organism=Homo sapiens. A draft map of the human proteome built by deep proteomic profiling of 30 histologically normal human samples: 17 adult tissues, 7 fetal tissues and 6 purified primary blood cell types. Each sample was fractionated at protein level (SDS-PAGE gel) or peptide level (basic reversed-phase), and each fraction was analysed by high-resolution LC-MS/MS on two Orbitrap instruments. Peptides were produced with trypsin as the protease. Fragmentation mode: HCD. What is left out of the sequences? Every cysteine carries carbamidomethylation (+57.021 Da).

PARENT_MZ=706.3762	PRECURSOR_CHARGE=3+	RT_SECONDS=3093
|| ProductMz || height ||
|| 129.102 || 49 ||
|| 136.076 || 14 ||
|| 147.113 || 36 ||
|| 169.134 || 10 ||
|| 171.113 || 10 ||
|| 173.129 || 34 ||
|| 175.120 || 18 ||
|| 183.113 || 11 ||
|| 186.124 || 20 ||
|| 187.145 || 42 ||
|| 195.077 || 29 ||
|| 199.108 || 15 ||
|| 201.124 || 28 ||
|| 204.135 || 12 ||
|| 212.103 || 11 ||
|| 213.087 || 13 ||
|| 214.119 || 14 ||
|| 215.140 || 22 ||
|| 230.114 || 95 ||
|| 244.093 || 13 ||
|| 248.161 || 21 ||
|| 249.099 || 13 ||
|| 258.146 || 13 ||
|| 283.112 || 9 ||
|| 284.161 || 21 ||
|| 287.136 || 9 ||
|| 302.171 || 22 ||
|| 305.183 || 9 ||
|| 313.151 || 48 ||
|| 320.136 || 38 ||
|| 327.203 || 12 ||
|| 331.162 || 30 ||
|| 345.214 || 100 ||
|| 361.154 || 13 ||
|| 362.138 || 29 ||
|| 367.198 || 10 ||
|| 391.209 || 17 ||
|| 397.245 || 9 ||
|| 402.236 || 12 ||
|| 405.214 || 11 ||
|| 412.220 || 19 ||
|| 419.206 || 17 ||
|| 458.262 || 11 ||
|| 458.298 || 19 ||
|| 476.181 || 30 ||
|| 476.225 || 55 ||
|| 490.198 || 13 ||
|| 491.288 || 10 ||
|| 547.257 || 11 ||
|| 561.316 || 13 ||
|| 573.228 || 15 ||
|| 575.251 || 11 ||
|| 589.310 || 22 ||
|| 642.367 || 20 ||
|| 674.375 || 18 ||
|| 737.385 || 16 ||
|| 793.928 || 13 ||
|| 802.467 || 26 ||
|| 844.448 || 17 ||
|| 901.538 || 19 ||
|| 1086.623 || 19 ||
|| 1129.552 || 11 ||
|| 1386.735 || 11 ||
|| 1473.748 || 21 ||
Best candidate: TQTVTISDNANAVKSEIPTK 99%
Modified residues: none; Molecular formula: C89H153N25O34; Monoisotopic mass: 2116.1012 Da; Intensity explained: 60%; Source protein: Protein 4.1 (EPB41, P11171); Position in protein: 734-753; Species: Homo sapiens; Observed mass: 2116.107 Da; Residues the ladder does not order: T1-Q2, D8-A10, N11-A12, S15-E16
Fragment ions: 345.21 y(3), 230.11 b(2), 129.10 y(1)-H2O, 313.15 b(3)-H2O, 187.15 internal TI-CO, 147.11 y(1), 173.13 internal TV-CO, 331.16 b(3), 201.12 internal TV, 802.47 y(7), 215.14 internal TI, 302.17 internal TVT, 248.16 y(2), 1473.75 y(14), 284.16 internal TVT-H2O, 1086.62 y(10), 901.54 y(8), 412.22 b(4)-H2O, 458.30 y(4), 674.38 y(6), 844.45 y(16)^2+, 737.39 y(14)^2+, 199.11 internal PT, 793.93 y(15)^2+, 213.09 b(2)-NH3, 327.20 y(3)-H2O, 212.10 b(2)-H2O, 458.26 internal KSEI, 1386.74 y(13), 183.11 internal TV-H2O, 171.11 internal AV